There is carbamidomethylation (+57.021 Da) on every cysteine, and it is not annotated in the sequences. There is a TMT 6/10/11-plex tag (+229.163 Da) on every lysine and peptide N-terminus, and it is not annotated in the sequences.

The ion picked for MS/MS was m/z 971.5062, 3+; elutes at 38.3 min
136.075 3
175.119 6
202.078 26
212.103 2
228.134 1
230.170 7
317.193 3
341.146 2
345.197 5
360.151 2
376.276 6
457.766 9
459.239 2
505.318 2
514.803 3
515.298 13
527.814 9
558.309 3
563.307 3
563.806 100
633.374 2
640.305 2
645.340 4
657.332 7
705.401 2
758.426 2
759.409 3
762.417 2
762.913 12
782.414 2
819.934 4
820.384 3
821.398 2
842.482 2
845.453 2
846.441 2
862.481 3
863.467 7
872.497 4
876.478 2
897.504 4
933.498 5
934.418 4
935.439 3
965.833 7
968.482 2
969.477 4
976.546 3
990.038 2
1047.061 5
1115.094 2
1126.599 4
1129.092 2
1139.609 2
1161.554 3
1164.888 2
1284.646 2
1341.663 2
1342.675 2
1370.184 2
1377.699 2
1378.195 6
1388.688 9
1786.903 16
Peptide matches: {"DNVSIRPN[Deamidated]GILDNLNLNYPNEAAR": "99%"}
Mods: deamidation on N8
Theoretical neutral mass: 2911.4991 Da
Mass error: -0.8 ppm
Intensity explained: 63%
Bond coverage: 17 of 23
Stretches of unproven order: P7-N8, G9-L11, P19-E21
Explained peaks:
ion	m/z
imm. Y	136.075
y1	175.119
internal PN	212.103
internal NL	228.134
whole tag	230.170
y3	317.193
internal PNE	341.146
b1	345.197
b6(2+)	457.766
b2	459.239
b3	558.309
b8(2+)	563.806
y6-NH3	640.305
b4	645.340
y6	657.332
b11(2+)	705.401
b5	758.426
b12(2+)	762.913
b13(2+)	819.934
b14(2+)	876.478
b6-NH3	897.504
b15(2+)	933.498
p-NH3(3+)	965.833
b16(2+)	990.038
b17(2+)	1047.061
b8	1126.599
y10	1161.554
y12	1388.688
y16	1786.903

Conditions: Sampled organism(s): Chryseobacterium sp. P567. Conditions of this sample: strain: WX1; material: cells; time: 24 h; medium: doxycycline degradation medium. The proteins underwent trypsin digestion. The peptide ions were fragmented by HCD; the mass spectrometer was Orbitrap Exploris 480.